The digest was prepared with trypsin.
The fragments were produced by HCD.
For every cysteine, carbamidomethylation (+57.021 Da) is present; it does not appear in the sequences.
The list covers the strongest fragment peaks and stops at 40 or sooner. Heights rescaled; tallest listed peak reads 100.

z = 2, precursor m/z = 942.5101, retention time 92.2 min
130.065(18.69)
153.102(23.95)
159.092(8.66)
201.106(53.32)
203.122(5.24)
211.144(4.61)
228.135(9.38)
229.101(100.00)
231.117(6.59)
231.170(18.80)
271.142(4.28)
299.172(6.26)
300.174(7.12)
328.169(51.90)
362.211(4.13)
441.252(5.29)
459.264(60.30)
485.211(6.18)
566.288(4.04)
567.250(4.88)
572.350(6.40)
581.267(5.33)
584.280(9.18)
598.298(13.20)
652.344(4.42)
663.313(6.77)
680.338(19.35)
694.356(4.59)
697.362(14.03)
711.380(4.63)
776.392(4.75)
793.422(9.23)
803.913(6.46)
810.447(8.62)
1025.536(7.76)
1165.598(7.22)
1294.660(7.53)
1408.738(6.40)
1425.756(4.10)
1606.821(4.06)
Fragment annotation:
231.170 → y2 +VL
362.211 → y3 +M
459.264 → y4 +P
572.350 → y5 +L
228.135 → b2 +IN
299.172 → b3 +A
598.298 → b6 +QGN
697.362 → b7 +V
810.447 → b8 +L
1025.536 → b10 +SQ
1425.756 → b13 +WTL
441.252 → y4-H2O
581.267 → b6-NH3
680.338 → b7-NH3
793.422 → b8-NH3
1294.660 → b12-H2O
271.142 → GNV internal
328.169 → PMV internal
159.092 → imm. W
Top candidate: INAQGNVLSQWTLPMVL
Confidence: near certain
Theoretical neutral mass: 1882.9975 Da | Error: +4.3 ppm | Backbone bonds with an ion: 10 of 16 | Peptide ends: one end was not made by the enzyme